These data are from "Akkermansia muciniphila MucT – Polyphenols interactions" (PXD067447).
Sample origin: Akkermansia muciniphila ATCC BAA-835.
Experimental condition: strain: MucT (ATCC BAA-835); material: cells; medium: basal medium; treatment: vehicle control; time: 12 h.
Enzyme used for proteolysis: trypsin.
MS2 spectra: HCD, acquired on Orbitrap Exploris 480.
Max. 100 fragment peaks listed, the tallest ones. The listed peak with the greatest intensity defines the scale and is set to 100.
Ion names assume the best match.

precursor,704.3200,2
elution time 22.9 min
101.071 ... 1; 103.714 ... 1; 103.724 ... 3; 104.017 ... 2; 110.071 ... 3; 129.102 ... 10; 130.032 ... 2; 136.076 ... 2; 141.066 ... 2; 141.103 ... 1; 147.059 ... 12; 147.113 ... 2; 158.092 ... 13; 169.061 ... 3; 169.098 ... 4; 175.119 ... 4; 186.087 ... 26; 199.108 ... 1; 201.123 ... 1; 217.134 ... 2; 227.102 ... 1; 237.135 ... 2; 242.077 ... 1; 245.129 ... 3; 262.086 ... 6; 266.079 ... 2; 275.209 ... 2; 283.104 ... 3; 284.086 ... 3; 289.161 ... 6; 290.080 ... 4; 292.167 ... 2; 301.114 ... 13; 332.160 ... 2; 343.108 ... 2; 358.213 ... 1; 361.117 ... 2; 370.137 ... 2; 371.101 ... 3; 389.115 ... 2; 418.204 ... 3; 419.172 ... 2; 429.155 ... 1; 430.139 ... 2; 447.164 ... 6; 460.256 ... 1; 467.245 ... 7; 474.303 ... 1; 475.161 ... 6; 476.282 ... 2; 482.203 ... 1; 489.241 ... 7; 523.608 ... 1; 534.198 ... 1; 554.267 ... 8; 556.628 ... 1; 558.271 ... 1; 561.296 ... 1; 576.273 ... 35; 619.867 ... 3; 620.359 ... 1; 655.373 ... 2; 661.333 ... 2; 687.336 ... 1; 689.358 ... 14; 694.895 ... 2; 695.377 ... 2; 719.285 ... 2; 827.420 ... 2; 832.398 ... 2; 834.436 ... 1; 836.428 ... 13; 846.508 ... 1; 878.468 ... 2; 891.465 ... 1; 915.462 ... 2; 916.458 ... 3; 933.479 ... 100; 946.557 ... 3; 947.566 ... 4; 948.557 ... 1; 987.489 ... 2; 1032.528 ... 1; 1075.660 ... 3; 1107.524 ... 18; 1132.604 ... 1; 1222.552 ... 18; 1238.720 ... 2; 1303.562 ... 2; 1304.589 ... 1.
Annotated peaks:
y_1 175.119
y_3 289.161
y_4 418.204
y_5 489.241
y_6 576.273
y_7 689.358
y_8 836.428
y_9 933.479
y_9^2 467.245
y_10 1107.524
y_10^2 554.267
y_11 1222.552
b_2 186.087
b_3 301.114
b_4 475.161
b_6 719.285
y_9-18 915.462
y_9-17 916.458
b_2-17 169.061
b_3-18 283.104
b_3-17 284.086
a_2 158.092
a_4 447.164
internal IS 201.123
internal PF-28 217.134
internal PF 245.129
internal DC(+71.04)-28 262.086
internal DC(+71.04) 290.080
internal PFI 358.213
internal ADC(+71.04) 361.117
internal C(+71.04)PF 419.172
internal DC(+71.04)PF 534.198
Ranking: {"NADC(+71.04)PFISAEGGR": "fairly confident, 90%"}
Modified residues: propionamide on C4 | Chemical formula: C58H90N18O21S | Matched intensity: 73% | Bonds covered: 10 of 12 | From protein: Peptidase M16 domain protein (Amuc_0576, B2UPD6) | Taxon: Akkermansia muciniphila | Measured neutral mass: 1406.625 Da | Stretches of unproven order: N1-A2